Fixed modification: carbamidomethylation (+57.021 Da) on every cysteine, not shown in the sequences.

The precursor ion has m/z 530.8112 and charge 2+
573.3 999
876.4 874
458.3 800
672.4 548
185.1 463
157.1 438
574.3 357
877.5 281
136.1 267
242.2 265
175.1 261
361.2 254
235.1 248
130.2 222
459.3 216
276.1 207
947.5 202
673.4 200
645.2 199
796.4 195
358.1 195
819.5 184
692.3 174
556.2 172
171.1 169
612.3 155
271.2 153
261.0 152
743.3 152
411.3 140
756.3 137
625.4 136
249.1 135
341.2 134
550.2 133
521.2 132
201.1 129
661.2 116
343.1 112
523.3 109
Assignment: LAGFVN(deam)GLLR (confidence 0.95)
Share of listed intensity explained: 64%
Bond coverage: 7 of 9
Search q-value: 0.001
Protein match: 16S rRNA (cytosine(967)-C(5))-methyltransferase (Tery_0744, Q118A0)
Position in protein: 115-124
Species: Trichodesmium erythraeum
Precursor neutral mass: 1059.608 Da
Order not fixed by the main ion series: G7-L9
Fragment annotation:
ion	m/z
y5+	573.3
y8+	876.4
y4+	458.3
y6+	672.4
b2+	185.1
a2+ or y1-H2O+	157.1
y5+ isotope	574.3
y8+ isotope	877.5
b3+	242.2
y1+	175.1
a4+	361.2
y4+ isotope	459.3
y9+	947.5
y6+ isotope	673.4
y7+	819.5
y2-NH3+	271.2
b8-NH3+	756.3

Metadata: Material from Trichodesmium erythraeum IMS101 was analysed. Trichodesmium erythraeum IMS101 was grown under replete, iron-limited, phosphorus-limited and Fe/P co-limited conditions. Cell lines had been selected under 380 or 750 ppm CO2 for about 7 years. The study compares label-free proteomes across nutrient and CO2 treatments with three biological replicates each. Experimental condition: strain: IMS101. The sample was digested using trypsin. Mass spectrometer used: Orbitrap Fusion. Fragment m/z values are accurate only to about 0.5.